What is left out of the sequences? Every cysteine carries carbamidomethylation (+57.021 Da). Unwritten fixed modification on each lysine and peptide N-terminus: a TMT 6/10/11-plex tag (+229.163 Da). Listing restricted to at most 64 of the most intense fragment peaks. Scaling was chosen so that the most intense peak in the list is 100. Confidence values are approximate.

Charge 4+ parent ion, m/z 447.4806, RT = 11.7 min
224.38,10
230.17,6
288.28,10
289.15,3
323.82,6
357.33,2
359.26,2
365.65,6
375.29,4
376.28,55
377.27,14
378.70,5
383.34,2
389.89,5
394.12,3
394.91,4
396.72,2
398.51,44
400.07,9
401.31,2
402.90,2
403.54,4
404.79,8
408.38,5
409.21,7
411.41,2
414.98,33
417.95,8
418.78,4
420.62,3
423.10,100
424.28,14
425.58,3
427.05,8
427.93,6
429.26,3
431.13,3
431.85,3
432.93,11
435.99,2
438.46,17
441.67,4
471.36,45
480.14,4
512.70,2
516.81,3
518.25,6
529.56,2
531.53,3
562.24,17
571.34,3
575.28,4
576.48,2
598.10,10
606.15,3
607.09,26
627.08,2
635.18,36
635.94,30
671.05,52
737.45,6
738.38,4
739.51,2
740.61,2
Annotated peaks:
- 376.28: y1+
- 224.38: y2++
- 518.25: y3+
- 575.28: y4+
- 288.28: y4++
- 607.09: b9++
- 635.18: b10++
- 671.05: b11++
- 471.36: b12+++
- 562.24: b8-H2O++
- 414.98: b11-H3PO4+++
- 423.10: precursor-H3PO4++++
- 377.27: y1+ isotope
Suggested sequence: SHHANS[+79.9663]PTAGAAK
Conf.: 90%
Other possibilities: SHHANSPT[+79.9663]AGAAK (10%)
The doubt is over which residue is modified.
Elemental formula: C67[13C]8H122N21[15N]2O25P | Matched intensity: 58% | Bond coverage: 4 of 12 | Protein: Microtubule-associated protein RP/EB family member 2 (Mapre2, Q8R001) | Position in protein: 194-206 | Species: Mus musculus | Residues whose order the peaks leave open: S1-A9

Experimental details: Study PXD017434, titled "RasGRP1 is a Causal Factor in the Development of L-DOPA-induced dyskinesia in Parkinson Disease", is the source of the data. The sample originates from Mus musculus. Sample conditions: material: striatum; treatment: L-DOPA; extract: phosphopeptide enrichment (Fe-NTA). Proteolytic enzyme: trypsin. Instrument: Orbitrap Fusion; fragmentation: CID. Fragment m/z values are accurate only to about 0.5.